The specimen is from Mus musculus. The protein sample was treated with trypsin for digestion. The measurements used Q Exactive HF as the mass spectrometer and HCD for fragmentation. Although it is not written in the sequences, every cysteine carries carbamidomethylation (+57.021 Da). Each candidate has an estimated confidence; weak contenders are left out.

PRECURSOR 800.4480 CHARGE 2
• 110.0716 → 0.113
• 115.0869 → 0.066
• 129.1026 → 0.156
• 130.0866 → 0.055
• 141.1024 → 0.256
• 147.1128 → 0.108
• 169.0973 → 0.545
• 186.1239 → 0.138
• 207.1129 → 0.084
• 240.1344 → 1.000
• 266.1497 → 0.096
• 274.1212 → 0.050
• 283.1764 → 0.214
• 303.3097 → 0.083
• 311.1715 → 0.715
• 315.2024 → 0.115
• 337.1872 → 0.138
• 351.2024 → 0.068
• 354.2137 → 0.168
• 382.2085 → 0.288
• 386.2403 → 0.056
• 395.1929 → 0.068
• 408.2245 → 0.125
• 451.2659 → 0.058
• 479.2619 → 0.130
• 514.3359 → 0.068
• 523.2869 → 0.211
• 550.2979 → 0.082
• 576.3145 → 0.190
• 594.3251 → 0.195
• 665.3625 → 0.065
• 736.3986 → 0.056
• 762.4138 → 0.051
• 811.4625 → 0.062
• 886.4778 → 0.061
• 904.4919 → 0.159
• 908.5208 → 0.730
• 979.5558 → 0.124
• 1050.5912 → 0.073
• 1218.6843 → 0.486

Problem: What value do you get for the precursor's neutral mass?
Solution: 1598.881 Da. Working: subtract the proton mass 1.00728 from the m/z, then multiply by 2.

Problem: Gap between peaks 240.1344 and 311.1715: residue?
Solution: The spacing comes out at 71.0371. That corresponds to alanine (A), residue mass 71.0371.

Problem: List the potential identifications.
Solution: AAPAAPAAAPPAEKAPAK, fairly high

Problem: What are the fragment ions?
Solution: b3 240.1344 | y9 908.5208 | b4 311.1715 | internal-AP 169.0973 | y13 1218.6843 | b5 382.2085 | internal-AP-CO 141.1024 | a4 283.1764 | internal-PPAEK 523.2869 | internal-PPAEKA 594.3251 | a5 354.2137 | y1-H2O 129.1026 | internal-PAAP 337.1872 | b6 479.2619 | internal-PAAPA 408.2245 | y10 979.5558 | y3 315.2024 | y1 147.1128 | internal-APP 266.1497 | b7 550.2979 | y11 1050.5912 | y5 514.3359 | internal-PPAE 395.1929 | a2 115.0869 | y8 811.4625 | b11 886.4778 | a6 451.2659 | y4 386.2403 | y1-NH3 130.0866

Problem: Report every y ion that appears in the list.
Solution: y1, y3, y4, y5, y8, y9, y10, y11 and y13.

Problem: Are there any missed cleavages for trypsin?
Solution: Total missed: 1 (after K14).